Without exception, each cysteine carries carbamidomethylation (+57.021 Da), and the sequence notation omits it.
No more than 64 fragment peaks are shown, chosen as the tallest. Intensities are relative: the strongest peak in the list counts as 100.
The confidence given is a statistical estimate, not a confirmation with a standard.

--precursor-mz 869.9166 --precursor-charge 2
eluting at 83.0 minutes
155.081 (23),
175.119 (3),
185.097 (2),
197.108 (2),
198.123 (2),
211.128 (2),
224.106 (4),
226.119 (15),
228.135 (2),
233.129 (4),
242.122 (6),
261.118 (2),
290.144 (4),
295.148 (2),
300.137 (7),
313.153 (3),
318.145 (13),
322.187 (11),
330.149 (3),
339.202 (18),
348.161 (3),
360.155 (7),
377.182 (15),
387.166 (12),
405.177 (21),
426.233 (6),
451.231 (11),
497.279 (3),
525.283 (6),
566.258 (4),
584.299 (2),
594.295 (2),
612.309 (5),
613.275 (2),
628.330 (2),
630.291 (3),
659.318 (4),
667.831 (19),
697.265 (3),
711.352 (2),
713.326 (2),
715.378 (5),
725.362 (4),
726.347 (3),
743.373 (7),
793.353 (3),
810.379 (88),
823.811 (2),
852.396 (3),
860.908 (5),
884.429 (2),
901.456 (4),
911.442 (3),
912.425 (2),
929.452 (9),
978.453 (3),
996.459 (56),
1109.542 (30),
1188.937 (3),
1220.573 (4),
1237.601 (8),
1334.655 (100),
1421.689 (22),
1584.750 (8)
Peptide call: GPYSPQLWPFDEFR (0.99)
Mods: none
Formula: C84H111N19O22
Theoretical neutral mass: 1737.8151 Da
Precursor mass error: +2.0 ppm
Matched intensity: 89%
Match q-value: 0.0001
Protein's organism: Toxoplasma gondii
Neutral mass: 1737.819 Da
Explained peaks:
  155.081 b_2+
  175.119 y_1+
  198.123 internal PQ-CO
  226.119 internal PQ
  300.137 b_3-H2O+
  313.153 internal SPQ
  318.145 b_3+
  322.187 y_2+
  339.202 internal PQL
  360.155 internal PFD
  377.182 a_4+
  387.166 b_4-H2O+
  405.177 b_4+
  426.233 internal SPQL
  451.231 y_3+
  525.283 internal PQLW
  566.258 y_4+
  630.291 b_6+
  659.318 y_10-NH3++
  667.831 y_10++
  711.352 y_11++
  713.326 y_5+
  715.378 a_7+
  725.362 b_7-H2O+
  726.347 b_7-NH3+
  743.373 b_7+
  793.353 y_6-NH3+
  810.379 y_6+
  860.908 prec-H2O++
  901.456 a_8+
  911.442 b_8-H2O+
  912.425 b_8-NH3+
  929.452 b_8+
  978.453 y_7-H2O+
  996.459 y_7+
  1109.542 y_8+
  1220.573 y_9-NH3+
  1237.601 y_9+
  1334.655 y_10+
  1421.689 y_11+
  1584.750 y_12+

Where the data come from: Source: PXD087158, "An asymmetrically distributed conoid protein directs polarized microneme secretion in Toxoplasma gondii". The sample derives from Toxoplasma gondii ME49. Proximity-labelling proteomics in Toxoplasma gondii to map protein neighbourhoods of the inner conoid. CF5-TurboID samples were compared with cytosolic TurboID controls, and N- and C-terminal ICAT TurboID fusions were compared with matching controls, with two to three biological replicates each. Conditions of this sample: extract: streptavidin enrichment of biotinylated proteins, in-gel tryptic digest. The digestion used trypsin.